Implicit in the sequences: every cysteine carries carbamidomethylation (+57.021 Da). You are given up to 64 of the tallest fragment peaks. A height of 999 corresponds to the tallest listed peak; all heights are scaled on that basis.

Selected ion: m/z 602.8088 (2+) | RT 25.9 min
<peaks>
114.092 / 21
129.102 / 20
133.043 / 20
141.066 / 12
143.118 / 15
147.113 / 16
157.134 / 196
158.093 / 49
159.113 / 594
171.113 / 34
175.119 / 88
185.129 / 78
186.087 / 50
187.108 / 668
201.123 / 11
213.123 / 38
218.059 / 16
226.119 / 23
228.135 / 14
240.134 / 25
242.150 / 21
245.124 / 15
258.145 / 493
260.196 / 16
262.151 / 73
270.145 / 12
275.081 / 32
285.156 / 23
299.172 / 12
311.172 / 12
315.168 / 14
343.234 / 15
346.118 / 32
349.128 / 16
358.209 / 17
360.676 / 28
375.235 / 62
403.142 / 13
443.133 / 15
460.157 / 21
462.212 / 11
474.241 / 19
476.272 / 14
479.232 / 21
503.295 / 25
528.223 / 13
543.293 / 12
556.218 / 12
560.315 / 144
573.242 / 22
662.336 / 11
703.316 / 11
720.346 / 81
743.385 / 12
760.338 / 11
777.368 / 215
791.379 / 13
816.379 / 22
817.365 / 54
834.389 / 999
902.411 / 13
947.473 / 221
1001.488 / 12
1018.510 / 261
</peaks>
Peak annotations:
- y1, 175.119
- y2, 262.151
- y3, 375.235
- y4, 503.295
- y5, 560.315
- y6, 720.346
- y6²⁺, 360.676
- y7, 777.368
- y8, 834.389
- y9, 947.473
- y9²⁺, 474.241
- y10, 1018.510
- b2, 187.108
- b3, 258.145
- y1-NH3, 158.093
- y2-NH3, 245.124
- y3-NH3, 358.209
- y5-NH3, 543.293
- y6-NH3, 703.316
- y7-NH3, 760.338
- y8-H2O, 816.379
- y8-NH3, 817.365
- y10-NH3, 1001.488
- b3-H2O, 240.134
- a2, 159.113
- int(VA-CO), 143.118
- int(AL-CO), 157.134
- int(VA), 171.113
- int(AL), 185.129
- int(GQ), 186.087
- int(LS), 201.123
- int(GC), 218.059
- int(LGG), 228.135
- int(QL), 242.150
- int(GGC), 275.081
- int(GQL), 299.172
- int(CGQ), 346.118
- int(GCGQ), 403.142
- imm C(cam), 133.043
Assignment: SVALGGCGQLSR (confidence 99%)
Mods: only the fixed ones | Monoisotopic mass: 1203.6030 Da | Precursor error: +0.0 ppm | Intensity explained: 92%

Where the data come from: Conditions of this sample: run type: standard. Precursors were fragmented using HCD. Material: synthetic peptides.